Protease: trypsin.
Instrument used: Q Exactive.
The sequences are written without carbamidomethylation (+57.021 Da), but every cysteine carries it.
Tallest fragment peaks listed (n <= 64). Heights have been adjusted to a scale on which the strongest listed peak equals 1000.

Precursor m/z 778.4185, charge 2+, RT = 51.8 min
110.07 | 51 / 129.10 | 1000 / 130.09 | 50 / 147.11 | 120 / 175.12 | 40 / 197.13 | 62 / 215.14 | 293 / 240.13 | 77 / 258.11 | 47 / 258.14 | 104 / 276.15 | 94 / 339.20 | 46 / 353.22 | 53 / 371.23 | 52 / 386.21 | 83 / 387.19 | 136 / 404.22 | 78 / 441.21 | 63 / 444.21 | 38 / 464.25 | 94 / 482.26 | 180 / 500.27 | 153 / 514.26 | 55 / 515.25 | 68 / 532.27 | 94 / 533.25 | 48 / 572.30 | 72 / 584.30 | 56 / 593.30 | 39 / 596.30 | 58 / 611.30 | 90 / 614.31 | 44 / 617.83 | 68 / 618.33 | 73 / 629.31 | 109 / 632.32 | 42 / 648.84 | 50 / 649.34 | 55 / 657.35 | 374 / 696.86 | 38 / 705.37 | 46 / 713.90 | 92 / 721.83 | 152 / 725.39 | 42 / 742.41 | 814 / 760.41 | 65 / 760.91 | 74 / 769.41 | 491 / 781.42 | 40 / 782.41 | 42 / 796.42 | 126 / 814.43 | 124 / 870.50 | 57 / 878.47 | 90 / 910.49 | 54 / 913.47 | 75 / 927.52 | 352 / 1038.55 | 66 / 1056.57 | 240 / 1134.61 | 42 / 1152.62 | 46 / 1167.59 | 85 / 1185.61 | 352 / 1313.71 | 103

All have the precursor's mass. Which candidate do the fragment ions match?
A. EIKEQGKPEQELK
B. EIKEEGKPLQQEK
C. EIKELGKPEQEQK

Answer B: EIKEEGKPLQQEK. b and y ions that find a matching peak: 13 for A, 18 for B and 13 for C.

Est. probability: 0.99
Fragment ions:
m/z 147.11: y1
m/z 276.15: y2
m/z 532.27: y4
m/z 742.41: y6
m/z 870.50: y7
m/z 927.52: y8
m/z 1056.57: y9
m/z 1185.61: y10
m/z 593.30: y10^2+
m/z 1313.71: y11
m/z 657.35: y11^2+
m/z 713.90: y12^2+
m/z 371.23: b3
m/z 500.27: b4
m/z 629.31: b5
m/z 814.43: b7
m/z 1152.62: b10
m/z 705.37: b12^2+
m/z 129.10: y1-H2O
m/z 130.09: y1-NH3
m/z 258.14: y2-H2O
m/z 386.21: y3-H2O
m/z 387.19: y3-NH3
m/z 514.26: y4-H2O
m/z 515.25: y4-NH3
m/z 725.39: y6-NH3
m/z 1038.55: y9-H2O
m/z 1167.59: y10-H2O
m/z 584.30: y10-H2O^2+
m/z 648.84: y11-NH3^2+
m/z 353.22: b3-H2O
m/z 482.26: b4-H2O
m/z 611.30: b5-H2O
m/z 796.42: b7-H2O
m/z 1134.61: b10-H2O
m/z 215.14: a2
m/z 769.41: parent-H2O^2+
m/z 258.11: int(QE)
m/z 339.20: int(PLQ)
m/z 444.21: int(KEEG)
m/z 596.30: int(PLQQE)
m/z 649.34: y11-NH3^2+ M+1